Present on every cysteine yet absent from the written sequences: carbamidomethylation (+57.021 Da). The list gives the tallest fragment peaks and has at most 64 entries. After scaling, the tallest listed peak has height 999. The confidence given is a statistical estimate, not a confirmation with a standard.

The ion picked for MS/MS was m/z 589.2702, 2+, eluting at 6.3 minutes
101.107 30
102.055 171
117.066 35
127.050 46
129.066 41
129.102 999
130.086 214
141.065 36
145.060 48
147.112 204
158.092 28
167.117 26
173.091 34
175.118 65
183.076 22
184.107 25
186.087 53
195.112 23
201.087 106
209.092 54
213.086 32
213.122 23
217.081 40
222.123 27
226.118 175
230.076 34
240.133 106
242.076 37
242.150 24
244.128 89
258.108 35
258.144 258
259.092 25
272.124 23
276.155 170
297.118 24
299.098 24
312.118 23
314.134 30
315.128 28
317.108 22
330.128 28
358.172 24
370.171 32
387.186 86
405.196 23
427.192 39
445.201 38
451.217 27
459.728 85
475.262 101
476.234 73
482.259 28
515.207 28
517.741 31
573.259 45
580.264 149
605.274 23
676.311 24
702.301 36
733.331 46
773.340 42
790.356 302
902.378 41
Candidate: GSDKGGAEAEEK
Match confidence: near certain
Modified residues: none | Molecular formula: C46H76N14O22 | Theoretical neutral mass: 1176.5259 Da | Precursor error: -0.0 ppm | Protein match: Bm7540 (Bm1_35060, A0A0H5SLJ5) | Residues: 225-236 | Protein's organism: Brugia malayi | Order not fixed by the main ion series: G1-S2
Peak annotations: imm(K) = 101.11; imm(E) = 102.06; a2 = 117.07; b2-H2O = 127.05; int. GA = 129.07; y1-H2O = 129.10; y1-NH3 = 130.09; b2 = 145.06; y1 = 147.11; int. AE-CO = 173.09; int. AE-H2O = 183.08; int. GGA = 186.09; int. AE = 201.09; b3-H2O = 242.08; int. DK = 244.13; int. GAE = 258.11; y2-H2O = 258.14; int. EE = 259.09; int. AEA = 272.12; y2 = 276.16; int. EAE-H2O = 312.12; int. GGAE = 315.13; int. EAE = 330.13; int. DKGG = 358.17; b4-H2O = 370.17; y3-H2O = 387.19; y3 = 405.20; b5-H2O = 427.19; b5 = 445.20; y9-NH3++ = 451.22; y9++ = 459.73; y4 = 476.23; b7 = 573.26; p-H2O++ = 580.26; y5 = 605.27; y6 = 676.31; b8 = 702.30; y7 = 733.33; b9 = 773.34; y8 = 790.36; b10 = 902.38

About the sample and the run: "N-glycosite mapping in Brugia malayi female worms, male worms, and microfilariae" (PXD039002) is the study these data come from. Sample species: Brugia malayi. Recorded for this sample: material: whole worms; time: adult male; treatment: PNGase F deglycosylation in 18O water; extract: total tryptic peptides (no enrichment). Digested with trypsin. Analysis was carried out on Q Exactive.